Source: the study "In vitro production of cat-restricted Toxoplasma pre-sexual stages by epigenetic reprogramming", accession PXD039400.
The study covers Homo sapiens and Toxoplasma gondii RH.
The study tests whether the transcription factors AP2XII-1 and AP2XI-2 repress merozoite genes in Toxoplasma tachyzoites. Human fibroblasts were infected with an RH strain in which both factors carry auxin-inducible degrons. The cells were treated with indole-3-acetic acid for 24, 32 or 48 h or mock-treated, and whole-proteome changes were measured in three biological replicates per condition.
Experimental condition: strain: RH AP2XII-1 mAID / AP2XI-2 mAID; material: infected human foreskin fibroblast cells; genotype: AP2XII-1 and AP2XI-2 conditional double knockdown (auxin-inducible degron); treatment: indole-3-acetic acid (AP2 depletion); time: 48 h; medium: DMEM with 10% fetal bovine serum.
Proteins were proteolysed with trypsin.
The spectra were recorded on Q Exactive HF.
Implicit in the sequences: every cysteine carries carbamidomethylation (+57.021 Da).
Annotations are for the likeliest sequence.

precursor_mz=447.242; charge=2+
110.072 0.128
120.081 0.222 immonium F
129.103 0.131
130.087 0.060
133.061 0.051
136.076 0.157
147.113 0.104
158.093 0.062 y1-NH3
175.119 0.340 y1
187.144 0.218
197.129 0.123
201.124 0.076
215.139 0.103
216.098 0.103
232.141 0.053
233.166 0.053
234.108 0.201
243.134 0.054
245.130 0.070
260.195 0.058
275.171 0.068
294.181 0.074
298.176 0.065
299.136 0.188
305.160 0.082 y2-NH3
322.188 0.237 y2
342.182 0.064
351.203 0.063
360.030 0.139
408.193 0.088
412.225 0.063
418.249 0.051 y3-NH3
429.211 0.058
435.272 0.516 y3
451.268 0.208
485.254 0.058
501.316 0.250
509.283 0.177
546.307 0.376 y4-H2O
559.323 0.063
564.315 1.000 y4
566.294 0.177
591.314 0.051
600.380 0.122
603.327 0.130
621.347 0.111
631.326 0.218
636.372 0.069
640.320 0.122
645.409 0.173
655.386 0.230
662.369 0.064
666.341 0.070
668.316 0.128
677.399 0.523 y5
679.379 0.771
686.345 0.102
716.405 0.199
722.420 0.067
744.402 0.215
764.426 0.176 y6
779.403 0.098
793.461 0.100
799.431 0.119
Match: ESLELFR
Probability: 0.99
Monoisotopic mass: 892.4654 Da | Matched intensity: 35% | Bond coverage: 6 of 6 | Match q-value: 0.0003 | Source protein: Tetratricopeptide repeat-containing protein (BN1205_049750, B9Q0P3) | Order taken from the database: none